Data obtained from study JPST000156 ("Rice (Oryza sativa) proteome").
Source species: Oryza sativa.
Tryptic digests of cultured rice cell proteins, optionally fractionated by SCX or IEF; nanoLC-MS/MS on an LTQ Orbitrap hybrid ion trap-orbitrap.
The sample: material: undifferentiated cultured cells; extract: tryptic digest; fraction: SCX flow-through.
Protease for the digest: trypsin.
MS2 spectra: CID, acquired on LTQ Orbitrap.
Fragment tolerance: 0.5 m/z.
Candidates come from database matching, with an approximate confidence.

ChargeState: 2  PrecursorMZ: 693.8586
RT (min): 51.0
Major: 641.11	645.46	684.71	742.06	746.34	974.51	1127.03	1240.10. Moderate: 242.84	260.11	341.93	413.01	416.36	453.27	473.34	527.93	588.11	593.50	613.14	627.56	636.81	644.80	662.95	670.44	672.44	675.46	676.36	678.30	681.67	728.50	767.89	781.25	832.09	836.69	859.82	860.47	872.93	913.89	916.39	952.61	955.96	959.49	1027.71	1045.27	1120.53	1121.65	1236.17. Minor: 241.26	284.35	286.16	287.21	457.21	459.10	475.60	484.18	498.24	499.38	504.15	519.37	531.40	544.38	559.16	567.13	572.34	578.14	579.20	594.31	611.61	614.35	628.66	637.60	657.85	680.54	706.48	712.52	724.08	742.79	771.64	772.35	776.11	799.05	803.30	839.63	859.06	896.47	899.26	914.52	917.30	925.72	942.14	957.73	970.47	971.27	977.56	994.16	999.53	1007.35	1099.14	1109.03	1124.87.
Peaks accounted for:
mz,ion
260.11,y2
341.93,b3
413.01,b4
416.36,y4
473.34,y5
527.93,b5
588.11,y6
613.14,a6
641.11,b6
645.46,y7
684.71,precursor-H2O^2
724.08,b7-H2O
742.06,b7
746.34,y8
781.25,b8-H2O
974.51,y10
1045.27,y11
Best match: [Acetyl]-AEVADLTGDGGVLK
Reliability: almost certain
Alternatives: n/a
Mods: acetylation on the N-terminus | Calculated monoisotopic mass: 1385.7038 Da | Error: -0.8 ppm | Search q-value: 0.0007 | Source protein: peptidylprolyl isomerase (Os05g0458100, A0A0P0WNC9) | Taxon: Oryza sativa | Neutral mass: 1385.703 Da | Residues the ladder does not order: A1-V3, G11-V12, L13-K14